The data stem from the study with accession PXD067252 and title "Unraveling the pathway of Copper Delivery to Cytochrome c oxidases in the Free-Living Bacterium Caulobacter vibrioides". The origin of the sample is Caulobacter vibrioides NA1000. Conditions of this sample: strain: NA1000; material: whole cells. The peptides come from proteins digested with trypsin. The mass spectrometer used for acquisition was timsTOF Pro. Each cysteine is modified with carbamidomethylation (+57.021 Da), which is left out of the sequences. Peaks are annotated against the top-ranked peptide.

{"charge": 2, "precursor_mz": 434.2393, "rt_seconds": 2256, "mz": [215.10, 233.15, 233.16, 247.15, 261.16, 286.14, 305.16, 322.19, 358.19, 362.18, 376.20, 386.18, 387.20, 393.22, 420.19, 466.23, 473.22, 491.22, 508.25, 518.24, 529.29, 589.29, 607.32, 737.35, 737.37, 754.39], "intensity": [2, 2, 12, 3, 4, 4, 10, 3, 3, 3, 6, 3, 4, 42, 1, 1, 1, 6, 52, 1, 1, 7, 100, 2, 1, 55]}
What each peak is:
  322.19 y2 +FR
  393.22 y3 +A
  508.25 y4 +D
  607.32 y5 +V
  754.39 y6 +F
  261.16 b2 +LF
  305.16 y2-NH3
  376.20 y3-NH3
  491.22 y4-NH3
  233.16 a2
  215.10 internal VD
  247.15 internal FV
  286.14 internal VDA
Candidate: LFVDAFR
Est. probability: 99%
Modifications: none; Formula: C42H62N10O10; Monoisotopic mass: 866.4650 Da; Error: -1.1 ppm; Explained intensity: 91%; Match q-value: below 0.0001; Neutral mass: 866.464 Da; Residues whose order the peaks leave open: F6-R7